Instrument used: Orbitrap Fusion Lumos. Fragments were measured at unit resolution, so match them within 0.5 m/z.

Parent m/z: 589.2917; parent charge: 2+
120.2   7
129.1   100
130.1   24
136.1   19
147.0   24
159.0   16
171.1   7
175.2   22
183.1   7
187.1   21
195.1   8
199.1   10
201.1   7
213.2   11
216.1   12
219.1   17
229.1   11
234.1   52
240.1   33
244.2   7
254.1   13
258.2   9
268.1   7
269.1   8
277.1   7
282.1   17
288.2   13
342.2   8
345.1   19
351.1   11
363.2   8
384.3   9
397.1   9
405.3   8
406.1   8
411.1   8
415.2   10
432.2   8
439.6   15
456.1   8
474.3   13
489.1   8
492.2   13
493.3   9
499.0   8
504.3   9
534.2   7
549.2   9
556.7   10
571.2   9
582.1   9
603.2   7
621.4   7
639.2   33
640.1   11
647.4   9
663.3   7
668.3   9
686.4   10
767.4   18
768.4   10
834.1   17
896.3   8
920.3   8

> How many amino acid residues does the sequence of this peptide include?
Peptide length = 10 residues.

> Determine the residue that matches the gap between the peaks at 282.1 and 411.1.
The gap is 129.0, which matches glutamate (E), residue mass 129.0.

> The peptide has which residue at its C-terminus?
Lysine, K.

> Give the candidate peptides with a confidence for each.
[-17.0265]-QAVEKFEESK, probability 99%

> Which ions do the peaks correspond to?
147.0 (y1), 234.1 (y2), 363.2 (y3), 492.2 (y4), 639.2 (y5), 767.4 (y6), 384.3 (y6^2), 896.3 (y7), 183.1 (b2), 282.1 (b3), 411.1 (b4), 686.4 (b6), 129.1 (y1-H2O), 216.1 (y2-H2O), 621.4 (y5-H2O), 668.3 (b6-H2O), 254.1 (a3), 120.2 (F immonium), 640.1 (y5 13C), 768.4 (y6 13C)

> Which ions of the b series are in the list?
b2, b3, b4 and b6.

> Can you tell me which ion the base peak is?
The peak at m/z 129.1 is assigned to y1-H2O, which represents the last residue (K), charge 1+ after loss of water.

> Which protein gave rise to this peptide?
Endophilin-A3 (Sh3gl3, Q62421), residues 185 to 194.

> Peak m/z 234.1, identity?
m/z 234.1 is due to y2, that is, the last 2 residues (SK), charge 1+.